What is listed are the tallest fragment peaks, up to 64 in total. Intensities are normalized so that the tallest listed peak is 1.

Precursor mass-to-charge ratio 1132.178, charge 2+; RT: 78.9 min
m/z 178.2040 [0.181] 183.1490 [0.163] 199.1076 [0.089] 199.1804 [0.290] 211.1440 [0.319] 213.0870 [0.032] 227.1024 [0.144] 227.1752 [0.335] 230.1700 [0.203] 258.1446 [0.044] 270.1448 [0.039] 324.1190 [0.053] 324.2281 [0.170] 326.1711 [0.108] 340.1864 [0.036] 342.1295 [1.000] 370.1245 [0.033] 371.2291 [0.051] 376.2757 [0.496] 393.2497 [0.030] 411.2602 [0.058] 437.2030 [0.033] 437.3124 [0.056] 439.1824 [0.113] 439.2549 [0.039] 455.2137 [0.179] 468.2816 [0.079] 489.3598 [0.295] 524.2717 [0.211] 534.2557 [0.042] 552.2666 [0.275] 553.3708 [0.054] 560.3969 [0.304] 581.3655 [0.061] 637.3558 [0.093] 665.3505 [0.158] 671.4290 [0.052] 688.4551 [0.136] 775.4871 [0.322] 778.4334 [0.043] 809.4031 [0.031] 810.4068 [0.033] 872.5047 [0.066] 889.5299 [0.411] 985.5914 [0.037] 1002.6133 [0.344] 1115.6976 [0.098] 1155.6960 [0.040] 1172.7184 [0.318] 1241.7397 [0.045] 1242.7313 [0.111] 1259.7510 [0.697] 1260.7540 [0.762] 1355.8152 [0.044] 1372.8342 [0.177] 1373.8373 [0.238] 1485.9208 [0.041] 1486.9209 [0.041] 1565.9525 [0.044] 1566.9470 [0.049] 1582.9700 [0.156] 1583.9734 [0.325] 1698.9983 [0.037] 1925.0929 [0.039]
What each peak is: 376.2757 is y1 +K[+229.1629]; 489.3598 is y2 +L; 560.3969 is y3 +A; 688.4551 is y4 +Q; 775.4871 is y5 +S; 889.5299 is y6 +N; 1002.6133 is y7 +L; 1115.6976 is y8 +L; 1172.7184 is y9 +G; 1259.7510 is y10 +S; 1372.8342 is y11 +I; 1485.9208 is y12 +L; 1582.9700 is y13 +P; 227.1752 is b2 +LL; 437.3124 is b4 +LP; 778.4334 is b7 +EDP; 671.4290 is y4-17; 872.5047 is y6-17; 985.5914 is y7-17; 1155.6960 is y9-17; 1241.7397 is y10-18; 1242.7313 is y10-17; 1355.8152 is y11-17; 1565.9525 is y13-17; 199.1804 is a2; 183.1490 is internal-LP-28; 199.1076 is internal-PE-28; 211.1440 is internal-LP; 213.0870 is internal-DP; 227.1024 is internal-PE; 258.1446 is internal-ISG; 324.1190 is internal-PED-18; 324.2281 is internal-LLP; 326.1711 is internal-DPL; 340.1864 is internal-LPE; 342.1295 is internal-PED; 371.2291 is internal-LISG; 411.2602 is internal-PLIS; 439.1824 is internal-PEDP; 439.2549 is internal-DPLI; 455.2137 is internal-LPED; 468.2816 is internal-PLISG; 552.2666 is internal-PEDPL; 581.3655 is internal-PLISGL; 665.3505 is internal-PEDPLI; 230.1700 is whole tag; 1260.7540 is y10 M+1; 1373.8373 is y11 M+1; 1486.9209 is y12 M+1; 1566.9470 is y13-17 M+1
Match: LLLPEDPLISGLLNSQALK[+229.1629]
How sure: near certain
Modifications: a TMT 6/10/11-plex tag on K19
Molecular formula: C101[13C]4H180N23[15N]O30
Theoretical neutral mass: 2262.3402 Da
Backbone bonds with an ion: 15 of 18
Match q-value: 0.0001
Taxon: Mus musculus
Order taken from the database: L3-P4, E5-D6

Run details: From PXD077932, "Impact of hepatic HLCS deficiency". The sample was prepared from Mus musculus. Study of how liver-specific loss of the biotin ligase Hlcs, which removes all biotin-dependent carboxylation, changes the liver proteome. Livers of 24 h fasted Hlcs floxed mice injected with eGFP (control) or iCre virus were pooled in one TMT 10-plex set and fractionated into 24 fractions. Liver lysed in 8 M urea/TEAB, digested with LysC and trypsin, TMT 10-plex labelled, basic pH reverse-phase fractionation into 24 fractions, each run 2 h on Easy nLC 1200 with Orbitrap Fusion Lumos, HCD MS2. The peptides come from proteins digested with trypsin. How were the spectra acquired? On Orbitrap Fusion Lumos, using HCD.